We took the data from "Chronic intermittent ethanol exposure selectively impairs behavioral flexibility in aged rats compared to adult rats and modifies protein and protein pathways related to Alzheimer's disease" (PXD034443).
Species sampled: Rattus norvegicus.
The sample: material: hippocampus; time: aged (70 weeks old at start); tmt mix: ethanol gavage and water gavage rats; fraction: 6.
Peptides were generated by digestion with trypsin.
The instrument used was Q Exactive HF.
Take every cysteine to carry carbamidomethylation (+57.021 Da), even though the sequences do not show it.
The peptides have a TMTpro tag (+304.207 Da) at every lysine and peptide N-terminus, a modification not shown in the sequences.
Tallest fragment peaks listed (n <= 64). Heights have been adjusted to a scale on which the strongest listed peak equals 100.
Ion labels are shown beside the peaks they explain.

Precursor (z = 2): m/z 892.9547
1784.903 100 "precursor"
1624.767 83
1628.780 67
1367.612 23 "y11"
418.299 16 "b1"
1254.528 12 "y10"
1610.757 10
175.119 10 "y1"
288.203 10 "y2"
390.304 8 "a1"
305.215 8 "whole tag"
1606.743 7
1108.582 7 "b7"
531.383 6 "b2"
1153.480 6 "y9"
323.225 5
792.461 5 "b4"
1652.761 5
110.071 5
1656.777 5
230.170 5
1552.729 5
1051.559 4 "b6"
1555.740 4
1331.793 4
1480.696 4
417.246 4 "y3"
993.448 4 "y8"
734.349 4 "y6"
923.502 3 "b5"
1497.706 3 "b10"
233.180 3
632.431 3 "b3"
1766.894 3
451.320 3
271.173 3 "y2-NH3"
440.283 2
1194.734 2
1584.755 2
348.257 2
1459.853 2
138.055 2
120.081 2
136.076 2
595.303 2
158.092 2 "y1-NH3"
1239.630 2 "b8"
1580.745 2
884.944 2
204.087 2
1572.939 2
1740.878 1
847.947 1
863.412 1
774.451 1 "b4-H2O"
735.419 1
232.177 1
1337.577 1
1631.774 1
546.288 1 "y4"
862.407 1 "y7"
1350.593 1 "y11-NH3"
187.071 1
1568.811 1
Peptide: ILTCMQGMEEIR
Confidence: 99%
Competing matches: nothing close
Backbone bonds with an ion: 11 of 11; Precursor neutral mass: 1783.895 Da